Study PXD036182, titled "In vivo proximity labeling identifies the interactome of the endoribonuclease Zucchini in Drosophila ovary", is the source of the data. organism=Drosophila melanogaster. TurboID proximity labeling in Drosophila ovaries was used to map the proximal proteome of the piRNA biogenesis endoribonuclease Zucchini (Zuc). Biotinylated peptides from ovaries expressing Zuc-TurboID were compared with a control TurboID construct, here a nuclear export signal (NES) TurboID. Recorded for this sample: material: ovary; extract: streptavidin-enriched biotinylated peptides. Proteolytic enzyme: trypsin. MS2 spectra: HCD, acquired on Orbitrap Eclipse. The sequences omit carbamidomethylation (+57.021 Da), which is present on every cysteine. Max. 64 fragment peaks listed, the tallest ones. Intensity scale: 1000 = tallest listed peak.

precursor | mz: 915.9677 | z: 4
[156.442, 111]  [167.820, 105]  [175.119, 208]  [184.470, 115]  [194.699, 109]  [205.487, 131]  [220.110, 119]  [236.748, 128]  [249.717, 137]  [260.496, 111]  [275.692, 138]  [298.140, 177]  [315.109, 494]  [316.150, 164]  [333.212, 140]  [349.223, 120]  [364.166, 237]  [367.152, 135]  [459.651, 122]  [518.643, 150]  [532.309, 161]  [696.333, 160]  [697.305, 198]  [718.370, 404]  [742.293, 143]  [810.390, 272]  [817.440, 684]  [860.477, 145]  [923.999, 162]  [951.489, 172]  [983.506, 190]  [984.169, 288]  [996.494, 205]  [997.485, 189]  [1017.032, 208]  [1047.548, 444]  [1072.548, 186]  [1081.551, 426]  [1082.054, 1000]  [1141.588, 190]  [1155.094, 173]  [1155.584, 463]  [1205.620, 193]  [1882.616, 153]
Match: DSLINIAKTSM[+15.9949]SSKIIGADAEFFSAMVVDAAQSVK (confidence 90%)
PTMs: oxidation on M11 | Chemical formula: C159H262N40O54S2 | Theoretical neutral mass: 3659.8427 Da | Share of listed intensity explained: 45% | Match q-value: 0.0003 | From protein: T-complex protein 1 subunit alpha (CCT1, P12613) | Location: 149-183 | Precursor neutral mass: 3659.842 Da | Stretches of unproven order: D1-L3, I4-A18, D19-A20, S24-A25, M26-V27, D29-A30, A31-Q32, S33-K35
Peak annotations:
[156.442, 111][unassigned]  [167.820, 105][unassigned]  [175.119, 208][unassigned]  [184.470, 115][unassigned]  [194.699, 109][unassigned]  [205.487, 131][unassigned]  [220.110, 119][unassigned]  [236.748, 128][unassigned]  [249.717, 137][unassigned]  [260.496, 111][unassigned]  [275.692, 138][unassigned]  [298.140, 177][b3-18]  [315.109, 494][unassigned]  [316.150, 164][b3]  [333.212, 140][y3]  [349.223, 120][unassigned]  [364.166, 237][unassigned]  [367.152, 135][unassigned]  [459.651, 122][unassigned]  [518.643, 150][unassigned]  [532.309, 161][y5]  [696.333, 160][unassigned]  [697.305, 198][unassigned]  [718.370, 404][y7]  [742.293, 143][unassigned]  [810.390, 272][unassigned]  [817.440, 684][y8]  [860.477, 145][unassigned]  [923.999, 162][b18(2+)]  [951.489, 172][unassigned]  [983.506, 190][unassigned]  [984.169, 288][unassigned]  [996.494, 205][unassigned]  [997.485, 189][unassigned]  [1017.032, 208][b20(2+)]  [1047.548, 444][y10]  [1072.548, 186][b21-18(2+)]  [1081.551, 426][b21(2+)]  [1082.054, 1000][b21(2+) iso1]  [1141.588, 190][unassigned]  [1155.094, 173][b22(2+)]  [1155.584, 463][unassigned]  [1205.620, 193][y12]  [1882.616, 153][unassigned]